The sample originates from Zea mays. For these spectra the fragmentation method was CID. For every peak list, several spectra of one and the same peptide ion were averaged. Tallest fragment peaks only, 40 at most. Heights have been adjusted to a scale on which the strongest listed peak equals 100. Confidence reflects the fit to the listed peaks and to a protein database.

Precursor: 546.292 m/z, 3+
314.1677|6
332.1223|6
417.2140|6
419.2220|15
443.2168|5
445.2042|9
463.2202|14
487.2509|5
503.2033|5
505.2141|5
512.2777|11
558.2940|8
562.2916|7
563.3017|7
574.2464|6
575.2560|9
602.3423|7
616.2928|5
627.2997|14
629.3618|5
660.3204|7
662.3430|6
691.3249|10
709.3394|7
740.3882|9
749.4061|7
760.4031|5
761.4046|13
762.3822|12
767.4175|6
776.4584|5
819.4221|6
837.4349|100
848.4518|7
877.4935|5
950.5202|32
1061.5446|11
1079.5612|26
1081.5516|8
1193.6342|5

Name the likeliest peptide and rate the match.
IAEMIELPIDHVEK
Conf.: confident
Competing matches: n/a

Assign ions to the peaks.
m/z 314.1677: b3
m/z 332.1223: int(AEM)
m/z 417.2140: a4
m/z 419.2220: y7 2+
m/z 445.2042: b4
m/z 463.2202: int(PIDH)
m/z 487.2509: int(MIEL)
m/z 503.2033: int(EMIE)
m/z 512.2777: y4
m/z 558.2940: b5
m/z 562.2916: int(PIDHV)
m/z 627.2997: y5
m/z 662.3430: y11 2+
m/z 691.3249: int(PIDHVE)
m/z 740.3882: y6
m/z 762.3822: y13 2+
m/z 819.4221: y7-H2O
m/z 837.4349: y7
m/z 950.5202: y8
m/z 1061.5446: y9-H2O
m/z 1079.5612: y9

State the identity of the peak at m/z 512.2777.
The peak at m/z 512.2777 comes from y4, that is, the last 4 residues (HVEK), charge 1+.

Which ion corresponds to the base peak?
Identity of m/z 837.4349: y7 - the last 7 residues (PIDHVEK), charge 1+.

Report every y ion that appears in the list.
y4, y5, y6, y7, y8, y9, y11 and y13.

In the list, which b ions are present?
b3, b4 and b5.